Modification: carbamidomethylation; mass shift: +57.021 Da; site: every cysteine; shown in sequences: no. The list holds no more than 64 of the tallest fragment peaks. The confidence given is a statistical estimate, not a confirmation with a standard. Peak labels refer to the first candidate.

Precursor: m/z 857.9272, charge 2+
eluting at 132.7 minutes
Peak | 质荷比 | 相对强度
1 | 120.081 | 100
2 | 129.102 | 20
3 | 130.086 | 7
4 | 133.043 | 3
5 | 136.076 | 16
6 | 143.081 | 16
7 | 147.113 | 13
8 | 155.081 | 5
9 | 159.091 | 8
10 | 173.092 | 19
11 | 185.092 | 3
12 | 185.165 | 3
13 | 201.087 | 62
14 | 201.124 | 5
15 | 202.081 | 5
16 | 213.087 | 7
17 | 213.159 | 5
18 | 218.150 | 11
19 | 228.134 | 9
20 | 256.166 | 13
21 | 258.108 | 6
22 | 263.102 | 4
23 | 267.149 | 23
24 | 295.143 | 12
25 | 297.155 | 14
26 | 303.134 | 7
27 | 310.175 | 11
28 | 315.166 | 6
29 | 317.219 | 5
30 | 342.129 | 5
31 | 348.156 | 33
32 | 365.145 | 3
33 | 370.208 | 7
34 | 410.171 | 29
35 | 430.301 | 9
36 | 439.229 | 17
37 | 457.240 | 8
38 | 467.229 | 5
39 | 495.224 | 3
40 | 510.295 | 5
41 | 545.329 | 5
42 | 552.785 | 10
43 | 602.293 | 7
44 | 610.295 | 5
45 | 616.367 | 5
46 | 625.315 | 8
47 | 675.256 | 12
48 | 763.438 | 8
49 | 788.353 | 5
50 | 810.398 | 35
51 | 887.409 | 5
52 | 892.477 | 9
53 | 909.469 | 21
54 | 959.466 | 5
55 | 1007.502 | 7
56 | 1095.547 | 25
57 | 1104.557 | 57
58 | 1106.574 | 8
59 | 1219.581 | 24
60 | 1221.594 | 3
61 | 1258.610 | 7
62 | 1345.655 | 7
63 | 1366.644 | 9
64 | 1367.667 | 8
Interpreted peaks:
m/z 147.113: y1
m/z 310.175: y2
m/z 510.295: y4
m/z 625.315: y5
m/z 810.398: y7
m/z 909.469: y8
m/z 1095.547: y9
m/z 1258.610: y10
m/z 1345.655: y11
m/z 143.081: b1
m/z 256.166: b2
m/z 370.208: b3
m/z 457.240: b4
m/z 129.102: y1-H2O
m/z 130.086: y1-NH3
m/z 439.229: b4-H2O
m/z 602.293: b5-H2O
m/z 297.155: internal LNS-H2O
m/z 315.166: internal LNS
m/z 365.145: internal NSY
m/z 136.076: imm. Y
m/z 159.091: imm. W
Candidate peptides:
  (+43.01)-VLNSYWVGQDSIYK: 90%
Chemical formula: C79H115N19O24 | Precursor error: +2.1 ppm | Matched intensity: 33% | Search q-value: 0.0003 | Measured neutral mass: 1713.840 Da | Order not shown by the fragments: G8-Q9, S11-I12

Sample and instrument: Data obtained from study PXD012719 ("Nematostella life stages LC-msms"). The sample analysed here came from Nematostella vectensis. Digestion was done with trypsin. Measured on Q Exactive (HCD).